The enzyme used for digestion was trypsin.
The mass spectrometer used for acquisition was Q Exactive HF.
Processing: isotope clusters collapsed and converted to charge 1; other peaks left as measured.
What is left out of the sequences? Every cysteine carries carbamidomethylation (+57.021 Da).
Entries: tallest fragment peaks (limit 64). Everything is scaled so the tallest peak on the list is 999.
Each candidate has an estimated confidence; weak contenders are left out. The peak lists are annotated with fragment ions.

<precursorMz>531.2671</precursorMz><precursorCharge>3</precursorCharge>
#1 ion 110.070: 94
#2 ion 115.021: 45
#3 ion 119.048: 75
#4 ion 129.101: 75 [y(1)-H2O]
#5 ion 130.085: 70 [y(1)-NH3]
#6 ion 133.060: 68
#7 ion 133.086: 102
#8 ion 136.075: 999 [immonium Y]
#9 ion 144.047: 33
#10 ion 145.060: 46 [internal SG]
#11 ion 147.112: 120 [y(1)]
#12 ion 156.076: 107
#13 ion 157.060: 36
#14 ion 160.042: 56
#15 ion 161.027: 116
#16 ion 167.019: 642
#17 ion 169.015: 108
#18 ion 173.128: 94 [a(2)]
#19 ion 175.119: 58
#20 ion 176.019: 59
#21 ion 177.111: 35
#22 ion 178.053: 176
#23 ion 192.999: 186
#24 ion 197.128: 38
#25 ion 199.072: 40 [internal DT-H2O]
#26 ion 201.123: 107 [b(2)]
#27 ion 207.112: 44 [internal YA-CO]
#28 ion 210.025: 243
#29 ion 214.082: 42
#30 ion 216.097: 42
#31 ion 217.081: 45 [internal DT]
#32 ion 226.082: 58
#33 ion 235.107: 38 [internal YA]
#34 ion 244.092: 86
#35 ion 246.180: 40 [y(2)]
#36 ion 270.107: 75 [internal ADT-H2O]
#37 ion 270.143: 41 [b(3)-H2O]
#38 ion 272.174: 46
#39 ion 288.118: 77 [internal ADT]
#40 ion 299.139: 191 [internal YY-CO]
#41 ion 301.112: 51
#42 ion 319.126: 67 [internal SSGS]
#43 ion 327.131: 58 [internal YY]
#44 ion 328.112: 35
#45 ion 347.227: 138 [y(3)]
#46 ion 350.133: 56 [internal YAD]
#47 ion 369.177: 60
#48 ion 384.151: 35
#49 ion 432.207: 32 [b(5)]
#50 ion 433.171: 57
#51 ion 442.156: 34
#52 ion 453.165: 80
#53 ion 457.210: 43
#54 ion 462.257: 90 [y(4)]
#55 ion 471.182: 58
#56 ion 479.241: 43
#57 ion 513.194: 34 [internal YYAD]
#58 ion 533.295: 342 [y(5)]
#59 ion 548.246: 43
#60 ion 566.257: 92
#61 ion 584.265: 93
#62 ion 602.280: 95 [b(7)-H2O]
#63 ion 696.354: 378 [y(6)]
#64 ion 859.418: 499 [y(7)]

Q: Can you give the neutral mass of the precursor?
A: 1590.779 Da, which is the difference m/z − 1.00728 multiplied by 3.

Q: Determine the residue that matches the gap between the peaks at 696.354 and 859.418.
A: The separation is 163.064, consistent with tyrosine (Y) at residue mass 163.063.

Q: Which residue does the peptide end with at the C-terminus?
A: K = lysine.

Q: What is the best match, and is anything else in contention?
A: ISSGSSTIYYADTVK
Est. probability: 99%

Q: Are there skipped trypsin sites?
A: Zero.

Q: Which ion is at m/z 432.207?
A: The signal at m/z 432.207 is annotated b(5): the first 5 residues (ISSGS), charge 1+.

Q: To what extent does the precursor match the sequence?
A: Computed m/z 531.2665, giving +1.1 ppm error.